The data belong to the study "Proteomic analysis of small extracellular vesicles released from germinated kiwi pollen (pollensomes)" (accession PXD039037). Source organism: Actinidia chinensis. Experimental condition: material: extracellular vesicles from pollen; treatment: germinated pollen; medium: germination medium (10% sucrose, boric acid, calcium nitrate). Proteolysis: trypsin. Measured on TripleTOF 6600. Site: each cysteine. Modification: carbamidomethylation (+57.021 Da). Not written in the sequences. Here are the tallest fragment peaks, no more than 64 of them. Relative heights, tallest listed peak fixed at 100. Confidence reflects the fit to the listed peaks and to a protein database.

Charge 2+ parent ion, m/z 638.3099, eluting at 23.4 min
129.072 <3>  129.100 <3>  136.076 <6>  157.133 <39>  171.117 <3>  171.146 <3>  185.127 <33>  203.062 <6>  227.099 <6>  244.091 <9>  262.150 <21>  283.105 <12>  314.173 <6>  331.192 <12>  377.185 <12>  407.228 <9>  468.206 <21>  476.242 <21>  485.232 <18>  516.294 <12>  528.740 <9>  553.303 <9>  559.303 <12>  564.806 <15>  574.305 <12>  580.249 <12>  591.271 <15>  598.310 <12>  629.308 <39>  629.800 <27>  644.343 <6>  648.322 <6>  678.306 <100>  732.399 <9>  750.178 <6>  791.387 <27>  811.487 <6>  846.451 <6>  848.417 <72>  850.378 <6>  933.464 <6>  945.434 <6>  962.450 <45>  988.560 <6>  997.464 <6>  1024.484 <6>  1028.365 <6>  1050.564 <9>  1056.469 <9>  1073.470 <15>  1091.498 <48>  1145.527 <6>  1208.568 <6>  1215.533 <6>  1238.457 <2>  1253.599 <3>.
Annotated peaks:
* 157.13 = a2
* 185.13 = b2
* 244.09 = int(EN)
* 262.15 = y2
* 314.17 = b3
* 377.19 = y3
* 468.21 = b5-NH3
* 476.24 = y4
* 485.23 = b5
* 591.27 = y5
* 598.31 = b6
* 629.31 = prec-H2O++
* 629.80 = prec-NH3++
* 678.31 = y6
* 791.39 = y7
* 848.42 = y8
* 945.43 = y9-NH3
* 962.45 = y9
* 997.46 = b10-NH3
* 1073.47 = y10-H2O
* 1091.50 = y10
Call: ALENGLSDVDSR
Posterior probability: 99%
Molecular formula: C51H86N16O22; Precursor mass error: -3.9 ppm; Matched intensity: 70%; Source protein: RBR-type E3 ubiquitin transferase (CEY00_Acc24731, A0A2R6PWM3); Species: Actinidia chinensis; Residues whose order the peaks leave open: A1-L2, S11-R12